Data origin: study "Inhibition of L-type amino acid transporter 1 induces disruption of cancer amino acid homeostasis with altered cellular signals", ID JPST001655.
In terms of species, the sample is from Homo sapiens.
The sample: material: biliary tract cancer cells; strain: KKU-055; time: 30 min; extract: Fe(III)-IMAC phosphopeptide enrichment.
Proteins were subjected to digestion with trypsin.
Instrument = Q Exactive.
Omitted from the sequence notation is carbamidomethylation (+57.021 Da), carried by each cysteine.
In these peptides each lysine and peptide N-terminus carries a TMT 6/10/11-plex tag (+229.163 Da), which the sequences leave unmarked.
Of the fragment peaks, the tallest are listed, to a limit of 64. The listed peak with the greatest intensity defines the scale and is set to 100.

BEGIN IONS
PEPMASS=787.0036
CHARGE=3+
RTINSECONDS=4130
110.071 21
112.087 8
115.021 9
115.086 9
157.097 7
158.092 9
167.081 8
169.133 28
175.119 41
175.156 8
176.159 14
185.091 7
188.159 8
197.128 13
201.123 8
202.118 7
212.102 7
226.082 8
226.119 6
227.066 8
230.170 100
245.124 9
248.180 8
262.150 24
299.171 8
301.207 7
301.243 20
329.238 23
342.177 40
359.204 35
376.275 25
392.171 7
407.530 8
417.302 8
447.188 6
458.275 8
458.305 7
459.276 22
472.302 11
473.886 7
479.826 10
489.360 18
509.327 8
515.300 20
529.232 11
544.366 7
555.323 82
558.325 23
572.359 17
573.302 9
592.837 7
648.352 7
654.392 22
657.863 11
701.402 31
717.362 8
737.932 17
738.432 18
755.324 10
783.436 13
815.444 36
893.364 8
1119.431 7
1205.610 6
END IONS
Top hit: AASIENVLQDS[Phospho]S[Phospho]PEHCGR
Confidence: high, 99%
PTMs: phosphorylation on S11 and phosphorylation on S12
Elemental formula: C87[13C]4H150N27[15N]O39P2S
Monoisotopic mass: 2357.9915 Da
Precursor mass error: -1.1 ppm
Cleavages seen: 9 of 17
Protein: E3 ubiquitin-protein ligase MGRN1 (MGRN1, O60291)
Precursor neutral mass: 2357.989 Da
Residues whose order the peaks leave open: A2-S3, V7-S12, P13-E14, C16-G17
Identified fragments:
* 110.07 = immonium H
* 112.09 = immonium R-NH3
* 158.09 = y1-NH3
* 175.12 = y1
* 230.17 = whole tag
* 301.21 = b1
* 392.17 = y3
* 459.28 = b3
* 529.23 = y4
* 544.37 = a4
* 572.36 = b4
* 701.40 = b5
* 755.32 = y6
* 815.44 = b6